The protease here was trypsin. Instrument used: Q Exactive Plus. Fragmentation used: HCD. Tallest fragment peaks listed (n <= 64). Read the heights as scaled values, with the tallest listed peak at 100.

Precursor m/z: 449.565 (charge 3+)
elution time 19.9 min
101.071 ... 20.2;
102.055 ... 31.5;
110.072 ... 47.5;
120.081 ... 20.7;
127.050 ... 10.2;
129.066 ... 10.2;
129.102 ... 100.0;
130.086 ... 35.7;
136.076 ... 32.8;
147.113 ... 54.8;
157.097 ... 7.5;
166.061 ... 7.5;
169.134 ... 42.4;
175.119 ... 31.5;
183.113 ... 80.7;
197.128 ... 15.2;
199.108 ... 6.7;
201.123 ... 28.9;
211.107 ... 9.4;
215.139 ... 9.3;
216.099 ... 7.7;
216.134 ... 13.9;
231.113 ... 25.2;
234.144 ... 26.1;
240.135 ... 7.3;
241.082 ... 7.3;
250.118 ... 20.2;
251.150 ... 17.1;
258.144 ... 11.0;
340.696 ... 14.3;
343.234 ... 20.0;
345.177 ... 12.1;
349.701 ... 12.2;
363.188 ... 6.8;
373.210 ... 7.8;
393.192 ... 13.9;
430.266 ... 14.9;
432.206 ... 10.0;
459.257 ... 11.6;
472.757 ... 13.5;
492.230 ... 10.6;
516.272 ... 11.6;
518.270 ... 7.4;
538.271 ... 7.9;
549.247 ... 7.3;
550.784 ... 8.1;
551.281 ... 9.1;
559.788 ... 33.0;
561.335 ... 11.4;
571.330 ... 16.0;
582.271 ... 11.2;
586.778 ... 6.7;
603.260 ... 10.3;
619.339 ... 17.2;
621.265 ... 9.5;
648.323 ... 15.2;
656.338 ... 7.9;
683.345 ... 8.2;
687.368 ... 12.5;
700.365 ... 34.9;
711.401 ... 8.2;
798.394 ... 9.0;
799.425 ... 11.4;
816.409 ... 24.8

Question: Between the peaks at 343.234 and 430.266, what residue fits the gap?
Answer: Gap: 87.032 | Match: serine (S) | Residue mass: 87.032

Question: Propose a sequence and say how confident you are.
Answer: EVSSKEEQSPVK
Confidence: 0.99

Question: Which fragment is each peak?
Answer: [(101.071, "imm Q"), (102.055, "a1"), (129.102, "y1-H2O"), (130.086, "y1-NH3"), (147.113, "y1"), (201.123, "a2"), (211.107, "b2-H2O"), (343.234, "y3"), (345.177, "internal-SKE"), (430.266, "y4"), (432.206, "internal-SSKE"), (472.757, "y8++"), (516.272, "y9++"), (550.784, "y10-H2O++"), (551.281, "y10-H2O++ 13C"), (559.788, "y10++"), (687.368, "y6"), (798.394, "y7-H2O"), (816.409, "y7")]

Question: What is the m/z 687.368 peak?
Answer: The m/z 687.368 peak is y6, meaning the last 6 residues (EQSPVK), charge 1+.